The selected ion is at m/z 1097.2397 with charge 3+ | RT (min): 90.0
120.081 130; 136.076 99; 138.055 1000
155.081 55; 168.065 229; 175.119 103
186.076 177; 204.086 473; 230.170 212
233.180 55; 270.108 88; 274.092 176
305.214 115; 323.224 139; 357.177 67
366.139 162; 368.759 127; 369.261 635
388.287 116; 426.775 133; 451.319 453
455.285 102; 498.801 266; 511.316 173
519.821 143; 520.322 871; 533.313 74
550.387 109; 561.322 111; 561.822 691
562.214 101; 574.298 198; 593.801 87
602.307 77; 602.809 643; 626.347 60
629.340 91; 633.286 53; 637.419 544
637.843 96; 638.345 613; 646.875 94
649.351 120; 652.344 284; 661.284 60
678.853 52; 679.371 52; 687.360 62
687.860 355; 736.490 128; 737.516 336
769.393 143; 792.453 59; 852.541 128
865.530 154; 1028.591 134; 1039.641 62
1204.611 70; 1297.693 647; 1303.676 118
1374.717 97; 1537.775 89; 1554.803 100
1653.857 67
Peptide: [+304.2071]-K[+304.2071]DGSC[+47.9847]GVAYVVQEPGDYEVSVK[+304.2071]
Match confidence: 90%
Other candidates: -
Modifications: a TMTpro tag on the N-terminus, a TMTpro tag on K1, trioxidation on C5 and a TMTpro tag on K22
Monoisotopic mass: 3288.7006 Da
Error: -1.0 ppm
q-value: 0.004
Organism: Homo sapiens
Observed mass: 3288.697 Da
Order not shown by the fragments: Q12-E13, P14-D16
Fragment ions:
451.319  y1
550.387  y2
637.419  y3
736.490  y4
865.530  y5
1028.591  y6
1297.693  y9
649.351  y9^2
1554.803  y11
1653.857  y12
737.516  b1
369.261  b1^2
852.541  b2
426.775  b2^2
455.285  b3^2
498.801  b4^2
574.298  b5^2
1204.611  b6
602.809  b6^2
1303.676  b7
652.344  b7^2
1374.717  b8
687.860  b8^2
1537.775  b9
769.393  b9^2
593.801  b6-H2O^2
678.853  b8-H2O^2
155.081  internal PG
270.108  internal PGD
357.177  internal VQE
562.214  internal PGDYE
661.284  internal PGDYEV
136.076  immonium Y
305.214  tag ion

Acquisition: Species of origin: Homo sapiens. Digestion: trypsin. Recorded with HCD fragmentation (instrument: Orbitrap Exploris 480).